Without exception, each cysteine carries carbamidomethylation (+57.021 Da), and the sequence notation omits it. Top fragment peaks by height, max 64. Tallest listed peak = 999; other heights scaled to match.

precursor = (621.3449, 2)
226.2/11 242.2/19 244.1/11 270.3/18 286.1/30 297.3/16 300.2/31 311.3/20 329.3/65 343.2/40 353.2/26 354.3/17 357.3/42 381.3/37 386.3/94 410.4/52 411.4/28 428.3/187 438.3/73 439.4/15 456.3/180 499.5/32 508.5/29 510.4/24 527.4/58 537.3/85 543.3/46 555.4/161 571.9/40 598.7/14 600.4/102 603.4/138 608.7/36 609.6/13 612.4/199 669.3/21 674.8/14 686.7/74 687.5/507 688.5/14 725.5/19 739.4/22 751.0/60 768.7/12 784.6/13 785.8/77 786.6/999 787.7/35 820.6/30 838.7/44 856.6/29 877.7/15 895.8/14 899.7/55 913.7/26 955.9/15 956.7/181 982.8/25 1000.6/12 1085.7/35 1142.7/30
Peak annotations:
- y3, 329.3
- b4, 343.2
- y4, 386.3
- a5, 428.3
- b5-H2O, 438.3
- b5-H2O iso1, 439.4
- b5, 456.3
- y5, 499.5
- a6, 527.4
- b6-H2O, 537.3
- y11++, 543.3
- b6, 555.4
- y12++, 571.9
- y6, 600.4
- precursor-H2O++, 612.4
- y7, 687.5
- y7 iso1, 688.5
- b8-H2O, 725.5
- y8, 786.6
- y8 iso1, 787.7
- b9-H2O, 838.7
- b9, 856.6
- y9, 899.7
- b10, 913.7
- y10, 956.7
- b11, 1000.6
- y11, 1085.7
- y12, 1142.7
Sequence: VGEGIVSTIGSSK[+8.0142]
Confidence: 0.99
Elemental formula: C46[13C]6H92N12[15N]2O20 | Theoretical neutral mass: 1240.6754 Da | Precursor error: -0.1 ppm | Explained intensity: 77% | Bond coverage: 11 of 12 | Source protein: Flotillin-like protein FloA (floA, A6QHB6) | Residues: 174-186

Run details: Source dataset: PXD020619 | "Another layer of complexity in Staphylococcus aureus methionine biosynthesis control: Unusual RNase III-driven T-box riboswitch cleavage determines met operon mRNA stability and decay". The sample was prepared from Staphylococcus aureus subsp. aureus str. Newman. The sample: strain: Newman; material: cells; medium: chemically defined medium without methionine; treatment: methionine addition after methionine deprivation; dose: 10 mM methionine. Cleaved with trypsin. Fragments were measured at unit resolution, so match them within 0.5 m/z.